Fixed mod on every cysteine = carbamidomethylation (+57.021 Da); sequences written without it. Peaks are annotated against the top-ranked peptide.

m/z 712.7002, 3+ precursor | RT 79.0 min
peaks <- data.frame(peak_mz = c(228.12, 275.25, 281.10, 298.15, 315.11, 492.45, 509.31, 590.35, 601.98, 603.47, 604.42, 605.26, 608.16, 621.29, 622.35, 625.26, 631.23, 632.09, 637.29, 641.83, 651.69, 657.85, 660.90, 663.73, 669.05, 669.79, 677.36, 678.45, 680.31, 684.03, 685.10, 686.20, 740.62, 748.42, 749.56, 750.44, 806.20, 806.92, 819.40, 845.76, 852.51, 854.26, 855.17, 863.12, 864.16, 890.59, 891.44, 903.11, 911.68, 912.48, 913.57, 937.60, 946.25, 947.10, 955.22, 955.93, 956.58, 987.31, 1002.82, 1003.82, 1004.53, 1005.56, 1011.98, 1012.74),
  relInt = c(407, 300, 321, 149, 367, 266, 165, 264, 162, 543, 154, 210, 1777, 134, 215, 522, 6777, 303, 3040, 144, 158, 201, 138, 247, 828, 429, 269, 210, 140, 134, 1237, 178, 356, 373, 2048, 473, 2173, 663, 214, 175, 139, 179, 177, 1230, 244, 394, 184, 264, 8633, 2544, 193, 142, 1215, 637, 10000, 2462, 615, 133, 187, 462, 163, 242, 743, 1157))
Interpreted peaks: 275.25 y2+ | 590.35 y5+ | 748.42 y7+ | 819.40 y8+ | 890.59 y9+ | 1005.56 y10+ | 603.47 y12++ | 685.10 y13++ | 749.56 y14++ | 806.20 y15++ | 863.12 y16++ | 911.68 y17++ | 608.16 y17+++ | 955.22 y18++ | 637.29 y18+++ | 1011.98 y19++ | 228.12 b2+ | 315.11 b3+ | 946.25 y18-H2O++ | 631.23 y18-H2O+++ | 669.05 y19-H2O+++ | 622.35 b6-NH3+ | 891.44 y9+ iso1
Putative peptide: LNSPNLEYSLDAASASLDKK (confidence 0.99)
Calculated mass: 2135.0746 Da
Precursor error: +1.9 ppm
Matched intensity: 73%
Backbone bonds with an ion: 14 of 19
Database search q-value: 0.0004
From protein: Protein p97 cilium adhesin (P97, Q601L9)
Residues: 399-418
Protein's organism: Mesomycoplasma hyopneumoniae
Measured neutral mass: 2135.079 Da
Order taken from the database: S9-L10, S14-A15, S16-D18

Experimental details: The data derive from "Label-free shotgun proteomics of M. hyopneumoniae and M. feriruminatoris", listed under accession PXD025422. Organisms in this study: Mesomycoplasma hyopneumoniae 232 and Mycoplasma feriruminatoris. Conditions of this sample: strain: 232; material: cells; medium: Hayflick medium without glucose with 0.5% sodium pyruvate; time: 48 h growth. The digesting enzyme was trypsin. The spectra come from LTQ Orbitrap Velos, and fragmentation was by CID. Fragments were measured at unit resolution, so match them within 0.5 m/z.